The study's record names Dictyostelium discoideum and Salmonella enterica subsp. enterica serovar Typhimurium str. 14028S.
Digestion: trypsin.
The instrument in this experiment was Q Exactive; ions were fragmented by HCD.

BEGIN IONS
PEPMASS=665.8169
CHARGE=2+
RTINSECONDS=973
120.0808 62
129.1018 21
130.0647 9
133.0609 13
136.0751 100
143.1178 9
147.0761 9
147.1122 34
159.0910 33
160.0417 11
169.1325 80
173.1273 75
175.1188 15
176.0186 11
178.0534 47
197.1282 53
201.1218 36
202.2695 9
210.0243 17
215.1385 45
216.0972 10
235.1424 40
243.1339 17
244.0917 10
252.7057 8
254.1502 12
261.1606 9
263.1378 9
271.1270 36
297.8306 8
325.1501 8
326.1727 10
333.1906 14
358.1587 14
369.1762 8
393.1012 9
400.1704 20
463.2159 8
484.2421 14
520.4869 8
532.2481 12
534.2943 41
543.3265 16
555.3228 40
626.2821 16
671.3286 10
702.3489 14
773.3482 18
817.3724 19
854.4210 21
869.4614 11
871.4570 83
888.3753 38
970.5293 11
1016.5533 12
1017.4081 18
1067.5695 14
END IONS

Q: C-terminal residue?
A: Arginine, written R.

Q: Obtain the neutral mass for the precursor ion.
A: Computed: 1329.619 Da. Method: (m/z − 1.00728) × 2.

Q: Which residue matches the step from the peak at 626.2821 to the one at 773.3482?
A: It works out to 147.0661, which fits phenylalanine (F) (residue mass 147.0684).

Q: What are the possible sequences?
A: SILEDFYSNSR 0.99

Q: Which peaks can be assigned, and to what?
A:
ion	m/z
y1	175.1188
y4	463.2159
y5	626.2821
y6	773.3482
y7	888.3753
y8	1017.4081
b2	201.1218
a2	173.1273
internal LED	358.1587
imm(F)	120.0808
imm(Y)	136.0751

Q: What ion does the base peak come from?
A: That peak, m/z 136.0751, is imm(Y): the immonium ion of tyrosine.

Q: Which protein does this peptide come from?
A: DOCK family protein (zizA, Q86I66, Dictyostelium discoideum), residues 1346 to 1356.

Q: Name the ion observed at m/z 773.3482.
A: m/z: 773.3482 | Ion: y6 | Description: the last 6 residues (FYSNSR), charge 1+